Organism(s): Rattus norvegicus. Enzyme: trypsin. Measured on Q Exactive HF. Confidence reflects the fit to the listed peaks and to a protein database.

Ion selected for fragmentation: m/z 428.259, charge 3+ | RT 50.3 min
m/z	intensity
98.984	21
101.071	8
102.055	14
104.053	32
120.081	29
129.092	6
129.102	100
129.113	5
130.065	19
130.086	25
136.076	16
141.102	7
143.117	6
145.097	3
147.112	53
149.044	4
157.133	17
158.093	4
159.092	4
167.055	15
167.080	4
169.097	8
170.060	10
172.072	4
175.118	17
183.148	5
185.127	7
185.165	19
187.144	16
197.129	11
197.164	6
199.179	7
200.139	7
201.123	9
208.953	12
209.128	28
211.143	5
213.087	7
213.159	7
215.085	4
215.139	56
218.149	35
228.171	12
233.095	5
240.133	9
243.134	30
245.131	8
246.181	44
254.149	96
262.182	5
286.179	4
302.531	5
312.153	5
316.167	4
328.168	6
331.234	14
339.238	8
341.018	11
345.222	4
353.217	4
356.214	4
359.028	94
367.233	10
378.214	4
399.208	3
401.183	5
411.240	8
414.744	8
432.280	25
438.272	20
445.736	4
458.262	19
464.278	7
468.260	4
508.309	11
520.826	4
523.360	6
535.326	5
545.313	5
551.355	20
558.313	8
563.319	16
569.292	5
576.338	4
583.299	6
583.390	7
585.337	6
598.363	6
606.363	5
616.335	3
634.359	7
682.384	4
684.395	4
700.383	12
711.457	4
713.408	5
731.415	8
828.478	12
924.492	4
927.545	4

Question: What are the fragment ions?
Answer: 147.11: y1; 246.18: y2; 458.26: y4; 700.38: y6; 828.48: y7; 414.74: y7²⁺; 927.55: y8; 464.28: y8²⁺; 520.83: y9²⁺; 585.34: y10²⁺; 243.13: b2; 356.21: b3; 583.39: b5; 129.10: y1-H2O; 130.09: y1-NH3; 228.17: y2-H2O; 569.29: y5-H2O; 682.38: y6-H2O; 576.34: y10-H2O²⁺; 215.14: a2; 312.15: int PDV; 102.06: imm. E

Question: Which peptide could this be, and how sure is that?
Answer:
1. LELVKLEPDVK [firm]